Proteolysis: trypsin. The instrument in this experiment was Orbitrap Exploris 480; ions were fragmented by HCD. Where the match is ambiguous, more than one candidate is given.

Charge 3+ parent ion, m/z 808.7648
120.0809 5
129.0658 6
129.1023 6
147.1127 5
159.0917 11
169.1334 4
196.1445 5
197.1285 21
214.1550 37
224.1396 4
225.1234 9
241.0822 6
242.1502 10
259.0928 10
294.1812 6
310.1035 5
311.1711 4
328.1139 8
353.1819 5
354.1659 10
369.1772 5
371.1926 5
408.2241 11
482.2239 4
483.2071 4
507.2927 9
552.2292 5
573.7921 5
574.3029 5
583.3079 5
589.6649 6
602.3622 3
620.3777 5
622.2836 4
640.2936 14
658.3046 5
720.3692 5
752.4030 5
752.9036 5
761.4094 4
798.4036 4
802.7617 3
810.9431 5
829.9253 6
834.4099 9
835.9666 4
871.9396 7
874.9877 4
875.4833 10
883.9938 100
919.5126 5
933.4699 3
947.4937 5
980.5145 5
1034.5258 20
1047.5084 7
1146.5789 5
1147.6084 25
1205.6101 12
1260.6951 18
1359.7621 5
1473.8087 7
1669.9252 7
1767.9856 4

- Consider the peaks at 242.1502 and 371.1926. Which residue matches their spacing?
  With a residue mass of 129.0426, glutamate (E) matches the gap of 129.0424.

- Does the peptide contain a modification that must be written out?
  No.

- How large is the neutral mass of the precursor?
  Evaluating 3 × (m/z − 1.00728) gives 2423.273 Da.

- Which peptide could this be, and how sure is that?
  1. QIEESAPPVNVILSINHSSYVK	99%

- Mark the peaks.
  129.1023 y1-H2O, 147.1127 y1, 169.1334 internal-PV-CO, 197.1285 internal-PV, 214.1550 a2, 224.1396 b2-H2O, 225.1234 b2-NH3, 241.0822 internal-EE-H2O, 242.1502 b2, 259.0928 internal-EE, 294.1812 internal-PPV, 311.1711 internal-PVN, 353.1819 b3-H2O, 354.1659 b3-NH3, 371.1926 b3, 408.2241 internal-PPVN, 482.2239 b4-H2O, 483.2071 b4-NH3, 507.2927 internal-PPVNV, 574.3029 y10++, 583.3079 y5, 620.3777 internal-PPVNVI, 640.2936 b6-H2O, 658.3046 b6, 720.3692 y6, 802.7617 prec-H2O+++, 834.4099 y7, 874.9877 y16-H2O++, 875.4833 y16-NH3++, 883.9938 y16++, 919.5126 y17++, 933.4699 b9-H2O, 947.4937 y8, 1034.5258 y9, 1047.5084 b10-H2O, 1146.5789 b11-H2O, 1147.6084 y10, 1260.6951 y11, 1359.7621 y12, 1473.8087 y13, 1669.9252 y15

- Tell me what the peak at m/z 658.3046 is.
  Peak m/z 658.3046 -> b6: the first 6 residues (QIEESA), charge 1+.